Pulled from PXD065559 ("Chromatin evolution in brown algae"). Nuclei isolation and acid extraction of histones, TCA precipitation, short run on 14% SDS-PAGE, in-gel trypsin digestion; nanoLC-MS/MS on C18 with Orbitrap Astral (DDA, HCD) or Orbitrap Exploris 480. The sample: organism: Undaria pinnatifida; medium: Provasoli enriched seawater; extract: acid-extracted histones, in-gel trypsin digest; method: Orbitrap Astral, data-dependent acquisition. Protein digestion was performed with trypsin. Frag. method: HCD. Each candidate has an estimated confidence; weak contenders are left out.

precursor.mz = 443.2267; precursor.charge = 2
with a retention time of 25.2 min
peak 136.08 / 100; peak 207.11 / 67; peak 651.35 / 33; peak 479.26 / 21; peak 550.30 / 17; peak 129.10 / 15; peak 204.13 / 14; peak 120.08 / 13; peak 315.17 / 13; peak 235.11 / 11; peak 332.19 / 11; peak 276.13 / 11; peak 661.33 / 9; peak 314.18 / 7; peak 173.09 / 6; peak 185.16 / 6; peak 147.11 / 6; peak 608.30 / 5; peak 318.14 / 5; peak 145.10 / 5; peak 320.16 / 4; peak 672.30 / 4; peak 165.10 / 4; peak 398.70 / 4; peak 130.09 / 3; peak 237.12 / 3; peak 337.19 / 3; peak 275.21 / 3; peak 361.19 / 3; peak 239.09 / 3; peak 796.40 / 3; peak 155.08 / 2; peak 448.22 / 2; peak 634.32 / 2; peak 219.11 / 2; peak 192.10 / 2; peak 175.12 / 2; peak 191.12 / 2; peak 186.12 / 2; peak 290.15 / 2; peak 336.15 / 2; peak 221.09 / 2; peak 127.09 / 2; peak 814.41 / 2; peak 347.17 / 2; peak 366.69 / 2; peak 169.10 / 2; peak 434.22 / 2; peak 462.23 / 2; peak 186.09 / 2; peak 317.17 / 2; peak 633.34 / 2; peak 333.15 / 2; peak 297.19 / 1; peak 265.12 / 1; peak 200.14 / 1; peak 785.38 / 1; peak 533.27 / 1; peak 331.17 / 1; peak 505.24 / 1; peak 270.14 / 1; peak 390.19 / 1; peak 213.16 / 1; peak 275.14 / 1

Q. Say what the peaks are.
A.
- 147.11: y1
- 204.13: y2
- 332.19: y3
- 479.26: y4
- 550.30: y5
- 651.35: y6
- 814.41: y7
- 235.11: b2
- 336.15: b3
- 129.10: y1-H2O
- 130.09: y1-NH3
- 186.12: y2-H2O
- 314.18: y3-H2O
- 315.17: y3-NH3
- 462.23: y4-NH3
- 533.27: y5-NH3
- 633.34: y6-H2O
- 634.32: y6-NH3
- 317.17: y6-H2O²⁺
- 796.40: y7-H2O
- 398.70: y7-H2O²⁺
- 318.14: b3-H2O
- 207.11: a2
- 434.22: prec-H2O²⁺
- 145.10: internal-TA-CO
- 155.08: internal-TA-H2O
- 173.09: internal-TA
- 186.09: internal-QG
- 191.12: internal-AF-CO
- 219.11: internal-AF
- 237.12: internal-YT-CO
- 265.12: internal-YT
- 276.13: internal-FQ
- 320.16: internal-TAF
- 333.15: internal-FQG
- 347.17: internal-AFQ
- 448.22: internal-TAFQ
- 120.08: immonium F
- 136.08: immonium Y

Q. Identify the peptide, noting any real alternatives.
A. AYTAFQGK, 0.99

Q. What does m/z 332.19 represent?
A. The ion y3 accounts for m/z 332.19: the last 3 residues (QGK), charge 1+.